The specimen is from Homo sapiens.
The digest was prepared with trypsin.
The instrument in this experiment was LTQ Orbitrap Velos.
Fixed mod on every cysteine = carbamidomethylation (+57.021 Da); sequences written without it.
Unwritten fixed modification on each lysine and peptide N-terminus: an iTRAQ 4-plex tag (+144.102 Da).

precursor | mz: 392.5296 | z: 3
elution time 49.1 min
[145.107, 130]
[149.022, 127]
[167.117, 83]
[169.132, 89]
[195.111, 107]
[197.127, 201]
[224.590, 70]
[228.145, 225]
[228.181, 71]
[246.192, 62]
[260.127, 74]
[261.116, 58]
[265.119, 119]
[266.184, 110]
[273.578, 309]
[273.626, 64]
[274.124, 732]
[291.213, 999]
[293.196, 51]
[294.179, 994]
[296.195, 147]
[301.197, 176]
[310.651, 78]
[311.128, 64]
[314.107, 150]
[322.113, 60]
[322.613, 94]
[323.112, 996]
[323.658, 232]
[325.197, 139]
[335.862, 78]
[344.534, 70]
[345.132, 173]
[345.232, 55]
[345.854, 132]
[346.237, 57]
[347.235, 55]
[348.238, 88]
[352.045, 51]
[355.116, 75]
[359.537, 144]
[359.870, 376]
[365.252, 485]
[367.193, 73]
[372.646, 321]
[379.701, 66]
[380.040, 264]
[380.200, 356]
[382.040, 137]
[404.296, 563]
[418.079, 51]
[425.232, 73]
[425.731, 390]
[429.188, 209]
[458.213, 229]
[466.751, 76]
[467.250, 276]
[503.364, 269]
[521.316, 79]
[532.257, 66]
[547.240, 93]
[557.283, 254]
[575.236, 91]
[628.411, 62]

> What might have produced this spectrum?
T[Phospho]PVS[Phospho]PVK 90%

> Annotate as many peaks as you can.
291.213 -> y1, 425.731 -> y6++, 325.197 -> b2-H3PO4, 359.870 -> p-H3PO4+++

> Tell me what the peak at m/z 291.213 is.
m/z 291.213 represents y1, namely the last residue (K), charge 1+.

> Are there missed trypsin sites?
No.

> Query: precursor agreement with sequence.
Calculation gives m/z 392.5287, hence an error of +2.2 ppm.